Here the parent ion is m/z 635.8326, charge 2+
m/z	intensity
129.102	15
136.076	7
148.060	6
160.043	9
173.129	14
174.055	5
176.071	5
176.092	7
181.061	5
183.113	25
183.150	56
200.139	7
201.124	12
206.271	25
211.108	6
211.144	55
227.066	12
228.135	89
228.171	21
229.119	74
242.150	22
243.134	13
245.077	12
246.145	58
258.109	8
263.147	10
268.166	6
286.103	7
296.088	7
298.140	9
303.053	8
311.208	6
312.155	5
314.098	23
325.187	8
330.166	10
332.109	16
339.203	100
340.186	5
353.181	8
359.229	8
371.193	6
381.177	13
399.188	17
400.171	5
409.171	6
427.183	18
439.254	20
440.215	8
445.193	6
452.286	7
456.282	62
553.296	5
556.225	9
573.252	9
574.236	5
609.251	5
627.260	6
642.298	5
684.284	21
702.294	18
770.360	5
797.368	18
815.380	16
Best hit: EDSLEAGLPLQV
Match confidence: high
Modified residues: none; Chemical formula: C55H91N13O21; Precursor mass error: +4.2 ppm; Explained intensity: 60%; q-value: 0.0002; Protein: Chromogranin-A (CHGA, P10645); Residues: 400-411; Species: Homo sapiens; Observed mass: 1269.651 Da
Labelled peaks: y2 +QV at 246.145 | y3 +L at 359.229 | y4 +P at 456.282 | b2 +ED at 245.077 | b3 +S at 332.109 | b4 +L at 445.193 | b5 +E at 574.236 | b7 +AG at 702.294 | b8 +L at 815.380 | y2-H2O at 228.135 | y2-NH3 at 229.119 | y4-NH3 at 439.254 | b2-H2O at 227.066 | b3-H2O at 314.098 | b4-H2O at 427.183 | b5-H2O at 556.225 | b6-H2O at 627.260 | b7-H2O at 684.284 | b8-H2O at 797.368 | AGL internal at 242.150 | EAG internal at 258.109 | GLP internal at 268.166 | SLE-H2O internal at 312.155 | SLE internal at 330.166 | PLQ internal at 339.203 | LEAG internal at 371.193 | LPLQ internal at 452.286

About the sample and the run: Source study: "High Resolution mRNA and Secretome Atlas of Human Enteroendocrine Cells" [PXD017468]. Species sampled: Homo sapiens. Sample details: material: organoid conditioned medium; treatment: forskolin; dose: 10 µM; time: 24 h secretion after 5 days differentiation; extract: 10 kDa filtrate, endogenous peptides. Peptides were produced with trypsin as the protease. The instrument was Q Exactive HF, and the fragmentation method was HCD.